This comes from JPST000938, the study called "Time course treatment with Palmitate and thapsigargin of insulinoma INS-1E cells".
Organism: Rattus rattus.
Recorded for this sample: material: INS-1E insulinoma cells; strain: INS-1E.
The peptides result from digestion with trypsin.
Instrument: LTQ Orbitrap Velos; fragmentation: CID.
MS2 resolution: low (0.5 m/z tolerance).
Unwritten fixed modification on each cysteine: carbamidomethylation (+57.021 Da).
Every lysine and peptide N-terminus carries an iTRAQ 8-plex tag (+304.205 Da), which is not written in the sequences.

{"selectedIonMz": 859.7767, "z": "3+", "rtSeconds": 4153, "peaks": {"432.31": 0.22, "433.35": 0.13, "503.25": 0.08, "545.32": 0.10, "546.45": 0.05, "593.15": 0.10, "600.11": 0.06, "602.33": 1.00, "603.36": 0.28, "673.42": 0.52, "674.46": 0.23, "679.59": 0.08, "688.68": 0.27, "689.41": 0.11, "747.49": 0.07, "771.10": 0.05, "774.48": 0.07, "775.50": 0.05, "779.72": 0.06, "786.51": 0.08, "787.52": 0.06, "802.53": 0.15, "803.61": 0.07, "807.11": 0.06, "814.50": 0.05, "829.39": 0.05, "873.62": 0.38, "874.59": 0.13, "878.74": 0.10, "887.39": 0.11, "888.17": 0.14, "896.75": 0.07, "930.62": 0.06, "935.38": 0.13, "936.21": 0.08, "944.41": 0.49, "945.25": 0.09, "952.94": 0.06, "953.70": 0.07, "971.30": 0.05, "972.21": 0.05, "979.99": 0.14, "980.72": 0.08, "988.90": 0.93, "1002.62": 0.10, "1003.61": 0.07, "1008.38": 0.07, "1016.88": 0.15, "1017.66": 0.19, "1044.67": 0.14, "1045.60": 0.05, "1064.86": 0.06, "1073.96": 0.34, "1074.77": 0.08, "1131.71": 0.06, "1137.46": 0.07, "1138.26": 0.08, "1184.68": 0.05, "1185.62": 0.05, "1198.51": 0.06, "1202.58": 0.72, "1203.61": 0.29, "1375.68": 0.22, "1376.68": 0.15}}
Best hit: QQQLAGNGTPFEESLAGLQER (0.99)
Modified residues: only the fixed ones; Precursor error: -2.1 ppm; Residues the ladder does not order: Q1-Q3, A5-G6, G8-T9, P10-F11, E13-S14, Q19-R21
Ions assigned: 432.31 = y3; 545.32 = y4; 602.33 = y5; 673.42 = y6; 786.51 = y7; 1002.62 = y9; 1131.71 = y10; 1375.68 = y12; 688.68 = y12^2+; 689.41 = b3; 802.53 = b4; 930.62 = b6; 1044.67 = b7; 896.75 = b14^2+; 988.90 = b16^2+; 1073.96 = b18^2+; 1184.68 = b9-H2O; 1185.62 = b9-NH3; 873.62 = y8 or b5; 1202.58 = b20^2+ or b9; 603.36 = y5 isotope; 674.46 = y6 isotope; 803.61 = b4 isotope; 1003.61 = y9 isotope; 1045.60 = b7 isotope; 1376.68 = y12 isotope